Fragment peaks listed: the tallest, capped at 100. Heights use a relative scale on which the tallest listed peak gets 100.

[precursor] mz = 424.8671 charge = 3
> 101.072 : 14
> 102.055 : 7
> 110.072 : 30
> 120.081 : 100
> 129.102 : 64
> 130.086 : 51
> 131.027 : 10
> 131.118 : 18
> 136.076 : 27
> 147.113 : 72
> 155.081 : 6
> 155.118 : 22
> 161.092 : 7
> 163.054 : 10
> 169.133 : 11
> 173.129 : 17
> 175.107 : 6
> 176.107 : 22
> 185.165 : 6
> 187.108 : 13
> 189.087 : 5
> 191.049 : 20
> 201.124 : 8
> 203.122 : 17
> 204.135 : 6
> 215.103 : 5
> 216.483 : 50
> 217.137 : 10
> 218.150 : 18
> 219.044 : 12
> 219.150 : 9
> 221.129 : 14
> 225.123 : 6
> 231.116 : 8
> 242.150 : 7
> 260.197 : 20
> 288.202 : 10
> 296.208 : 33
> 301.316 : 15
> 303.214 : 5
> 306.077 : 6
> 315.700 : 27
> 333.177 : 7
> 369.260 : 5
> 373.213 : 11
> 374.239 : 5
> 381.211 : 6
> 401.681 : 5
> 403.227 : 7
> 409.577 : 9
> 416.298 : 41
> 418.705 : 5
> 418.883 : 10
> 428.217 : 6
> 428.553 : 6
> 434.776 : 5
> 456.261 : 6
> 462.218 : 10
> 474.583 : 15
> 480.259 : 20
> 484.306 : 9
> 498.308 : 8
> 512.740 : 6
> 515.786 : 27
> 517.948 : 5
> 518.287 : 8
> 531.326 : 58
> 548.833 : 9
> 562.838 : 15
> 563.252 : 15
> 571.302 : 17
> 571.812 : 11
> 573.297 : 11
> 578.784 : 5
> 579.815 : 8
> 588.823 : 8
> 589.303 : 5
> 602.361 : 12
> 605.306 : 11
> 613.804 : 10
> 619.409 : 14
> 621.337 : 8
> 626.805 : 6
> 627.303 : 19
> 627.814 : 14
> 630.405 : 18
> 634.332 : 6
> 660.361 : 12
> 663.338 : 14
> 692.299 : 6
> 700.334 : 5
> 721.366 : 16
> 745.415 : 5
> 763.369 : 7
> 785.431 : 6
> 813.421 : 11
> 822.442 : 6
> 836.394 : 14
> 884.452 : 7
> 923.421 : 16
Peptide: FTTSDSCDRIK - 99%
Mass error: -1.7 ppm
Backbone bonds with an ion: 9 of 10
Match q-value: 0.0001
Taxon: Mus musculus
Observed mass: 1271.579 Da
Order taken from the database: F1-T2
Peaks accounted for:
m/z 147.113: y1
m/z 260.197: y2
m/z 416.298: y3
m/z 531.326: y4
m/z 634.332: y5
m/z 721.366: y6
m/z 836.394: y7
m/z 923.421: y8
m/z 462.218: y8^2
m/z 512.740: y9^2
m/z 129.102: y1-H2O
m/z 130.086: y1-NH3
m/z 231.116: b2-H2O
m/z 221.129: a2
m/z 306.077: DSC internal
m/z 120.081: F immonium

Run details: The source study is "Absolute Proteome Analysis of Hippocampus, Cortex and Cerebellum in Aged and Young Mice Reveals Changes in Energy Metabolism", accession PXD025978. Organism: Mus musculus. Conditions of this sample: strain: C57BL/10J; extract: SDS lysate, MED FASP LysC and trypsin digest. Protease for the digest: trypsin. Measured on Q Exactive HF (HCD).